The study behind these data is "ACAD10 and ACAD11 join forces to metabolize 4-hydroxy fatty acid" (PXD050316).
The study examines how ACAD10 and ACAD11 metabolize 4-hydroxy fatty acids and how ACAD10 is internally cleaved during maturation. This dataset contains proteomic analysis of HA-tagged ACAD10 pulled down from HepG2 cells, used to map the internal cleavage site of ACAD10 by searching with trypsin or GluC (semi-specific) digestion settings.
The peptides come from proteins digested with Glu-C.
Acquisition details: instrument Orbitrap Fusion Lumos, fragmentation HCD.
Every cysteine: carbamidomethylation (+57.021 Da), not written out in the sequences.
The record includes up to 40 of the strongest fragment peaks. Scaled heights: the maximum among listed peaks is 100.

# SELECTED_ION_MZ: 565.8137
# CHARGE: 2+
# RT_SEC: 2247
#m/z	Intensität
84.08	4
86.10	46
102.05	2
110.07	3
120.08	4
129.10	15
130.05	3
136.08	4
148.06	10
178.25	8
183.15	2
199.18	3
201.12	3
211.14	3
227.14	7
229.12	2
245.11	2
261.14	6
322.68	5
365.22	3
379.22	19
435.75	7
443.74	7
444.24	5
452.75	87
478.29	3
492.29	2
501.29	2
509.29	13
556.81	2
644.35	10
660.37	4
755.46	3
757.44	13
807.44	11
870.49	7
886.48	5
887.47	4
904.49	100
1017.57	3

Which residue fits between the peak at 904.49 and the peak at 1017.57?
The spacing comes out at 113.08. That corresponds to leucine or isoleucine (L/I), residue mass 113.08.

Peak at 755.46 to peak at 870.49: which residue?
Measured gap 115.03 versus residue mass 115.03: a match to aspartate (D).

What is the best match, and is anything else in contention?
[+42.0106]-ALPFRKDLE
ID confidence: high
Competing matches: none close

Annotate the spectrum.
148.06 is y1, 261.14 is y2, 660.37 is y5, 807.44 is y6, 904.49 is y7, 452.75 is y7 2+, 1017.57 is y8, 509.29 is y8 2+, 227.14 is b2, 755.46 is b6, 870.49 is b7, 435.75 is b7 2+, 492.29 is b8 2+, 130.05 is y1-H2O, 886.48 is y7-H2O, 887.47 is y7-NH3, 443.74 is y7-H2O 2+, 444.24 is y7-NH3 2+, 556.81 is parent-H2O 2+, 183.15 is int. LP-CO, 201.12 is int. DL-CO, 211.14 is int. LP, 229.12 is int. DL, 644.35 is int. PFRKD, 757.44 is int. PFRKDL, 84.08 is K-NH3 immonium, 86.10 is L/I immonium, 102.05 is E immonium, 120.08 is F immonium